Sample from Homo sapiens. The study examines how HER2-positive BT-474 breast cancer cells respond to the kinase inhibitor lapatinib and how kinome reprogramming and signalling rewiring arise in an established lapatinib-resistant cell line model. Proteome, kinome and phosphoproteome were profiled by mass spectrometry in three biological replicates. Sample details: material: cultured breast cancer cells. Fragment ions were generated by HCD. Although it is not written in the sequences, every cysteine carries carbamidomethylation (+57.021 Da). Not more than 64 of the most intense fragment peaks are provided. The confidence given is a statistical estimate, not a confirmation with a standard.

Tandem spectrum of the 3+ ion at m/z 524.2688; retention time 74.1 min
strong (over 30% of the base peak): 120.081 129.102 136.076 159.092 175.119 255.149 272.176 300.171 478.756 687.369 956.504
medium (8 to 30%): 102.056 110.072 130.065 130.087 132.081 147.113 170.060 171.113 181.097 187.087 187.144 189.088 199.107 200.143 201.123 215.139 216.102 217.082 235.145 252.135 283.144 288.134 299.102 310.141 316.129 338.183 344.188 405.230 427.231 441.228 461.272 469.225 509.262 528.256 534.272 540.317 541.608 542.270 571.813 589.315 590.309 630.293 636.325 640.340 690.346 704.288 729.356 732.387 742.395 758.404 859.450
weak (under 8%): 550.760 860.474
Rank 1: WLWEPTAPEKGKE (high)
Modified residues: none
Formula: C74H107N17O21
Precursor mass error: +1.2 ppm
Bonds covered: 7 of 12
Organism: Homo sapiens
Residues whose order the peaks leave open: W1-L2, W3-E4, K10-E13
Fragment annotation: 272.176 (a2), 478.756 (y9++), 956.504 (y9), 159.092 (imm(W)), 687.369 (y6), 300.171 (b2), 344.188 (y6++), 316.129 (WE internal), 534.272 (y10-H2O++), 758.404 (y7), 288.134 (WE-CO internal), 540.317 (PEKGK internal), 199.107 (PT internal), 636.325 (y11++), 461.272 (y4), 102.056 (imm(E)), 859.450 (y8), 171.113 (PT-CO internal), 590.309 (y5), 181.097 (PT-H2O internal)